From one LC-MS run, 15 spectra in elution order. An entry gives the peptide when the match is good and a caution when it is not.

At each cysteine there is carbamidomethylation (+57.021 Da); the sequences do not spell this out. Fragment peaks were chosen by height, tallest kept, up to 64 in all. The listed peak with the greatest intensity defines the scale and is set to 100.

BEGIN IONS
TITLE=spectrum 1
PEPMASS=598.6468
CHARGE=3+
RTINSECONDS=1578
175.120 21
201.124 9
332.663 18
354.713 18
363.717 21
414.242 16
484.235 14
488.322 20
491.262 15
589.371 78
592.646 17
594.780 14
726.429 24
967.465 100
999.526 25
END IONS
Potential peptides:
1) RHEATSLGDTHTLTVR	0.90
Mods: none; Matched intensity: 100%; Order taken from the database: R1-L7, G8-D9, L13-V15
Peak labels:
* 967.465 = b9
* 589.371 = y5
* 999.526 = y9
* 726.429 = y6
* 363.717 = y6^2+
* 175.120 = y1
* 488.322 = y4
* 332.663 = b6-18^2+
* 354.713 = y6-18^2+
* 592.646 = parent-18^3+
* 414.242 = y7^2+
* 491.262 = y9-18^2+
* 594.780 = b11-17^2+
* 484.235 = b9^2+
* 201.124 = int(SL)

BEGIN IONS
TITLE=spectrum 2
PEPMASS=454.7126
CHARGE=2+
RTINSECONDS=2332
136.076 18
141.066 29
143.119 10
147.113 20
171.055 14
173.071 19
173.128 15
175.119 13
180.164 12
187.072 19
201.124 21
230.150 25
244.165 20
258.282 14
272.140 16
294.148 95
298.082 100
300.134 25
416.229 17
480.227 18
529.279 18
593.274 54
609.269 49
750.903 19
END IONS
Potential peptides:
1) ADLEWM(+15.99)K	0.99
Mods: oxidation on M6; Matched intensity: 37%; Order taken from the database: A1-D2
Peak labels:
* 294.148 = y2
* 609.269 = y4
* 230.150 = y2-64
* 147.113 = y1
* 187.072 = b2
* 480.227 = y3
* 416.229 = y3-64

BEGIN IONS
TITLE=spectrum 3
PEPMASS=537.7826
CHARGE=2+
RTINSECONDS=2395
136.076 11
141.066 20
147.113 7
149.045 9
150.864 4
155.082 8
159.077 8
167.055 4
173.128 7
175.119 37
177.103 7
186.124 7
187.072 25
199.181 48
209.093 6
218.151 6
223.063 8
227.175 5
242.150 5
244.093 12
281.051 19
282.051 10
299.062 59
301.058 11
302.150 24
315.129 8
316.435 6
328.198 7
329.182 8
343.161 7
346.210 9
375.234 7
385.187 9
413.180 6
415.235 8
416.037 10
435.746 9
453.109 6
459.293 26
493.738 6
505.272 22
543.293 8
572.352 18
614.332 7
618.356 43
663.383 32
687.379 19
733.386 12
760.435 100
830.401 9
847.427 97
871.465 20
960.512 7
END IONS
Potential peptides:
1) ADQPGFLQAK	0.99
Mods: none; Matched intensity: 34%; Order taken from the database: A1-D2, G5-F6
Peak labels:
* 760.435 = y7
* 663.383 = y6
* 459.293 = y4
* 187.072 = b2
* 302.150 = int(PGF)
* 871.465 = y8-17
* 346.210 = y3
* 543.293 = int(PGFLQ)
* 329.182 = y3-17
* 159.077 = a2
* 315.129 = b3
* 415.235 = int(PGFL)
* 328.198 = y3-18
* 147.113 = y1
* 614.332 = int(PGFLQA)
* 218.151 = y2
Apparently also in the isolation window: LINDLTTQR (2+, m/z 537.30): y1 175.119, b2 227.175, y4 505.272, y5 618.356, y6 733.386, y7 847.427, y8 960.512

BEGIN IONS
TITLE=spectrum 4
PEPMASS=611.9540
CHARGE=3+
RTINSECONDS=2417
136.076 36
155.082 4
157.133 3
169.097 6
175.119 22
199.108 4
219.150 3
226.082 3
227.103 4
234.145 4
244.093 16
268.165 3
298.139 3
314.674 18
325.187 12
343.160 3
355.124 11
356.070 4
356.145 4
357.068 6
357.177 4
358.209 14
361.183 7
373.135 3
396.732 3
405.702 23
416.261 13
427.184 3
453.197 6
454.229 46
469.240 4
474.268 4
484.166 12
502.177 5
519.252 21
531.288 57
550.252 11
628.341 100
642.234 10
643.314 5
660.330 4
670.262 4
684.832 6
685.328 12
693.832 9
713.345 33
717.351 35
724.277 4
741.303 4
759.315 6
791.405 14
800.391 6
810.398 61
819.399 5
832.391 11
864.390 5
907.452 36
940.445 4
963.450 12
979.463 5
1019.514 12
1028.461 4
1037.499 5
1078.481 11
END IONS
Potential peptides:
1) EENEVSAPAPPPEEPNK	0.85
Mods: none; Matched intensity: 35%; Order taken from the database: E1-N3, V5-A7, P8-A9, P12-E14, P15-K17
Peak labels:
* 810.398 = y7
* 454.229 = y8^2+
* 907.452 = y8
* 713.345 = y6
* 405.702 = y7^2+
* 358.209 = y3
* 484.166 = b4-18
* 550.252 = int(PPPEE)
* 355.124 = b3-18
* 759.315 = b7
* 453.197 = int(PPEE)
* 502.177 = b4
* 356.145 = int(PEE)
* 741.303 = b7-18
* 670.262 = b6-18
* 357.177 = y6^2+
* 469.240 = y4-18
* 343.160 = int(NEV)
* 373.135 = b3

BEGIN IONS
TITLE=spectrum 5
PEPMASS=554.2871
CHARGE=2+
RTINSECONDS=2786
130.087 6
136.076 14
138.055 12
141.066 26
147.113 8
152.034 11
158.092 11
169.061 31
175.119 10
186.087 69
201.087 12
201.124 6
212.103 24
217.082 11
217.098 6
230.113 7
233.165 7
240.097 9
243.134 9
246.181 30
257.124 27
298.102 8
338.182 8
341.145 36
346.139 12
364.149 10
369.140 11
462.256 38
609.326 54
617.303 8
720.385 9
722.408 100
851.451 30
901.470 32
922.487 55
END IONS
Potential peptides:
1) ANAELFSEVK	0.99
Mods: none; Matched intensity: 70%; Order taken from the database: A1-N2, S7-E8
Peak labels:
* 722.408 = y6
* 186.087 = b2
* 922.487 = y8
* 609.326 = y5
* 462.256 = y4
* 169.061 = b2-17
* 851.451 = y7
* 246.181 = y2
* 257.124 = b3
* 346.139 = int(FSE-18)
* 201.087 = int(AE)
* 369.140 = b4-17
* 158.092 = a2
* 217.082 = int(SE)
* 364.149 = int(FSE)
* 243.134 = int(EL)
* 240.097 = b3-17
* 147.113 = y1
* 130.087 = y1-17

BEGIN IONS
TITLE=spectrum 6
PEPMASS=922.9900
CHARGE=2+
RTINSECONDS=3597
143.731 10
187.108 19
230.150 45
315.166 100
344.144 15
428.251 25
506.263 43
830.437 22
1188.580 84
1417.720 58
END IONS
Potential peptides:
1) SVQITKPLEDVEVMEK	0.90
Mods: none; Matched intensity: 93%; Order taken from the database: S1-V2, T5-K6, P7-E12, V13-K16
Peak labels:
* 315.166 = b3
* 1188.580 = y10
* 1417.720 = y12
* 230.150 = int(TK)
* 506.263 = y4
* 428.251 = b4
* 187.108 = b2
* 344.144 = int(EDV)

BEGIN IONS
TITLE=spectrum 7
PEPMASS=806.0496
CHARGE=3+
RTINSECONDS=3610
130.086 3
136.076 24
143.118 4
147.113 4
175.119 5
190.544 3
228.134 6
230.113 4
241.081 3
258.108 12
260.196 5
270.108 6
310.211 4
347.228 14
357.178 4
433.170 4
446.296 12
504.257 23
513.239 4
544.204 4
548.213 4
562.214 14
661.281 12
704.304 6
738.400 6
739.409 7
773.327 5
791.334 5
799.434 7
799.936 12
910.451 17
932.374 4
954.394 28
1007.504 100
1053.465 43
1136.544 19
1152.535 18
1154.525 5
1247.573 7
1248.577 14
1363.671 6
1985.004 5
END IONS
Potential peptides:
1) KDGSCGVSYVVQEPGDYEVSIK	0.99
Mods: only the fixed ones; Matched intensity: 84%; Order taken from the database: K1-C5, G6-V7, G15-D16, Y17-E18
Peak labels:
* 1007.504 = y9
* 1053.465 = b10
* 954.394 = b9
* 136.076 = Imm-Y
* 504.257 = y9^2+
* 1136.544 = y10
* 1152.535 = b11
* 910.451 = y8
* 562.214 = int(PGDYE)
* 347.228 = y3
* 661.281 = int(PGDYEV)
* 446.296 = y4
* 258.108 = int(QE)
* 1247.573 = y11-17
* 270.108 = int(PGD)
* 704.304 = b7
* 1363.671 = y12
* 738.400 = y6
* 228.134 = int(VQ)
* 791.334 = b8
* 773.327 = b8-18
* 260.196 = y2
* 230.113 = int(QE-28)
* 433.170 = int(PGDY)
* 147.113 = y1
* 357.178 = int(VQE)
* 548.213 = b5
* 130.086 = y1-17

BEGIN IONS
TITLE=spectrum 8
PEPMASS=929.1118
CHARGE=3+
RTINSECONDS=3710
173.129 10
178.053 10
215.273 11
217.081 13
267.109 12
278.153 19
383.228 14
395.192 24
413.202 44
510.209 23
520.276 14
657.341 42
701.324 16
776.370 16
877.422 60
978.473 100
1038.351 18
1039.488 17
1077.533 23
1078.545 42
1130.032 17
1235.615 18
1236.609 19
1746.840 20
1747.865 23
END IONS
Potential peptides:
1) ESITVGWHEPVSNGGSAVTGYHLEMK	0.90
Mods: none; Matched intensity: 68%; Order taken from the database: E1-S2, I3-E9, P10-V11, S12-A17, G20-Y21, L23-E24, M25-K26
Peak labels:
* 978.473 = y8
* 877.422 = y7
* 413.202 = b4-18
* 657.341 = y5
* 1077.533 = y9
* 510.209 = int(GWHE)
* 1746.840 = y17
* 1236.609 = b11 isotope
* 278.153 = y2
* 1235.615 = b11
* 1039.488 = b9
* 520.276 = y4
* 217.081 = b2
* 267.109 = int(HE)

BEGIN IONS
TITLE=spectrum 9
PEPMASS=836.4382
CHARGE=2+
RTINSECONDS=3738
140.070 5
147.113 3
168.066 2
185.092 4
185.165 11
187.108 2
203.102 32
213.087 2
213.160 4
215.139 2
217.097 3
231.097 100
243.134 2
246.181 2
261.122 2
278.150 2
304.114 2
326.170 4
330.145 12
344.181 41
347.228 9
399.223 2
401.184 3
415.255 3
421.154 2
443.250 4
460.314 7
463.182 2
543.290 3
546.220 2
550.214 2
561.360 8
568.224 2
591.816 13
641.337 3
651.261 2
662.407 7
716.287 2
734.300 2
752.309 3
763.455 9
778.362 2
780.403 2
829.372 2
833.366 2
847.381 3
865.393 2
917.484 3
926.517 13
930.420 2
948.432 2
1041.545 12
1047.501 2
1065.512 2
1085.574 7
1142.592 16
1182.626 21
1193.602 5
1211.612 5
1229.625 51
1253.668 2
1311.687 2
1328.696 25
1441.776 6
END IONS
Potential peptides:
1) TEIVSTDYTTTLTVK	0.99
Mods: none; Matched intensity: 74%; Order taken from the database: T1-E2
Peak labels:
* 231.097 = b2
* 1229.625 = y11
* 344.181 = b3
* 203.102 = a2
* 1328.696 = y12
* 1142.592 = y10
* 926.517 = y8
* 1041.545 = y9
* 185.165 = int(IV-28)
* 347.228 = y3
* 763.455 = y7
* 561.360 = y5
* 662.407 = y6
* 460.314 = y4
* 1441.776 = y13
* 1211.612 = y11-18
* 443.250 = b4
* 213.160 = int(IV)
* 326.170 = b3-18
* 147.113 = y1
* 415.255 = a4
* 215.139 = int(TL)
* 213.087 = b2-18
* 243.134 = int(EI)
* 246.181 = y2
* 304.114 = int(STD)
* 187.108 = int(VS)

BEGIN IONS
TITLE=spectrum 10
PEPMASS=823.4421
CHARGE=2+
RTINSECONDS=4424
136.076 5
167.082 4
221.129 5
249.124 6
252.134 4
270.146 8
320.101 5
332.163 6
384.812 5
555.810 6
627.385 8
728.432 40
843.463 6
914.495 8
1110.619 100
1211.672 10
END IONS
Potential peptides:
1) VSTFTPVADTPELLR	0.90
Mods: none; Matched intensity: 87%; Order taken from the database: V1-F4, P6-V7, P11-R15
Peak labels:
* 1110.619 = y10
* 728.432 = y6
* 1211.672 = y11
* 270.146 = b3-18
* 914.495 = y8
* 627.385 = y5
* 555.810 = y10^2+
* 249.124 = int(TF)
* 843.463 = y7
* 221.129 = int(TF-28)

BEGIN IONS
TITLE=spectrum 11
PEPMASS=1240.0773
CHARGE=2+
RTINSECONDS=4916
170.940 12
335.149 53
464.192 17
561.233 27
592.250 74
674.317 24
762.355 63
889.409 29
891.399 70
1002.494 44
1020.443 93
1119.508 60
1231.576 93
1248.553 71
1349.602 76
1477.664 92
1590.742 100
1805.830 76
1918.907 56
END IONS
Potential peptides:
1) KMDADLSQLQTEVEEAVQECR	0.99
Mods: only the fixed ones; Matched intensity: 91%; Order taken from the database: K1-D5, S7-Q8, A16-V17, C20-R21
Peak labels:
* 1590.742 = y13
* 1020.443 = y8
* 1477.664 = y12
* 1349.602 = y11
* 1805.830 = y15
* 592.250 = y4
* 1248.553 = y10
* 891.399 = y7
* 762.355 = y6
* 1119.508 = y9
* 1918.907 = y16
* 335.149 = y2
* 1002.494 = b9
* 889.409 = b8
* 561.233 = b5
* 674.317 = b6
* 464.192 = y3

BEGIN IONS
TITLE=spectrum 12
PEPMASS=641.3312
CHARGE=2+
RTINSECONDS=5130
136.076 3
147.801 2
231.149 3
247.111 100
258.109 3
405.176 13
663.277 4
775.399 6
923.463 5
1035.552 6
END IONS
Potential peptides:
1) VM(+15.99)LASRSETSGK	0.60
Peak labels:
* 247.111 = b2
* 1035.552 = y10

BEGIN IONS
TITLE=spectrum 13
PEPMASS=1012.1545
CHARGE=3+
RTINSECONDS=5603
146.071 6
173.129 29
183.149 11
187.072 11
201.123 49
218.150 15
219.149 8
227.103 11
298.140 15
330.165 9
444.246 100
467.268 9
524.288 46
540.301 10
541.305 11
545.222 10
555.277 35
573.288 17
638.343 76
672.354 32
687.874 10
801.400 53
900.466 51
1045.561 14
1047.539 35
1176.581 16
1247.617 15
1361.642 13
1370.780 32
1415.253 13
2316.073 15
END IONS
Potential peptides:
1) SLEPLPSSGTDFGALGEEAEFVEVEPEAK	0.90
Mods: none; Matched intensity: 66%; Order taken from the database: S1-L2, P4-L5, P6-E18, P26-E27, A28-K29
Peak labels:
* 444.246 = y4
* 801.400 = y7
* 900.466 = y8
* 201.123 = b2
* 555.277 = y5-18
* 1047.539 = y9
* 672.354 = y6
* 173.129 = a2
* 573.288 = y5
* 1176.581 = y10
* 1247.617 = y11
* 298.140 = int(PEA)
* 218.150 = y2
* 187.072 = int(GE)
* 227.103 = int(EP)
* 540.301 = b5
* 545.222 = int(PSSGTD)
* 330.165 = b3

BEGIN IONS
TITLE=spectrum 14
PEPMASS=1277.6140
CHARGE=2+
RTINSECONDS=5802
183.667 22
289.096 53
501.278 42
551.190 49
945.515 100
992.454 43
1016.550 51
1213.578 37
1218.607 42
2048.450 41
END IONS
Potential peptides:
1) CQFDLTLSEELSDAPSFITQPR	0.90
Mods: only the fixed ones; Matched intensity: 70%; Order taken from the database: C1-Q2, F3-D4, L5-L11, S12-D13, P15-I18, T19-R22
Peak labels:
* 945.515 = y8
* 289.096 = b2
* 1016.550 = y9
* 551.190 = b4
* 501.278 = y4
* 1218.607 = y11

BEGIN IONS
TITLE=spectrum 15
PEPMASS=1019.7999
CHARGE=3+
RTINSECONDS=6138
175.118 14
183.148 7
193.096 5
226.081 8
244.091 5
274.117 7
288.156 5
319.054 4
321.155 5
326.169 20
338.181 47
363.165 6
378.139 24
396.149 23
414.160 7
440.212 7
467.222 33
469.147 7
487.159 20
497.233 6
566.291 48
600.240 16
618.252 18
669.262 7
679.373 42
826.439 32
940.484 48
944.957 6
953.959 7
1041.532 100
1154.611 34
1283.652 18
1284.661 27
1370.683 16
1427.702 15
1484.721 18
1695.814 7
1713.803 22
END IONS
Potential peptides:
1) ENCTISWENPLDNGGSEITNFIVEYR	0.99
Mods: only the fixed ones; Matched intensity: 86%; Order taken from the database: E1-N2, C3-I5, S6-L11, D12-N13
Peak labels:
* 1041.532 = y8
* 566.291 = y4
* 940.484 = y7
* 338.181 = y2
* 679.373 = y5
* 1154.611 = y9
* 467.222 = y3
* 826.439 = y6
* 1284.661 = y10 isotope
* 1713.803 = y15
* 487.159 = b4-18
* 326.169 = int(PLD)
* 618.252 = b5
* 1283.652 = y10
* 1484.721 = y13
* 600.240 = b5-18
* 1370.683 = y11
* 1427.702 = y12
* 175.118 = y1
* 226.081 = b2-18
* 953.959 = y17-17^2+
* 440.212 = int(NPLD)
* 274.117 = int(SW)
* 497.233 = int(PLDNG)
* 363.165 = int(TNF)
* 244.091 = b2
* 321.155 = y2-17

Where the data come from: organism=Mus musculus. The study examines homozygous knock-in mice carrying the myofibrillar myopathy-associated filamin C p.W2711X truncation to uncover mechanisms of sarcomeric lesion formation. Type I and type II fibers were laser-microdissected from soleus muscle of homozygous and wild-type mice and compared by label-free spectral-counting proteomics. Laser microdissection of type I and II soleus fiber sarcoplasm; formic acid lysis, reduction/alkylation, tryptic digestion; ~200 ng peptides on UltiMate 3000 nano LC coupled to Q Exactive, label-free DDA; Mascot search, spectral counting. Sample conditions: material: soleus muscle fiber sarcoplasm, laser-microdissected; extract: tryptic digest. Cleavage enzyme: trypsin. Recorded on Q Exactive.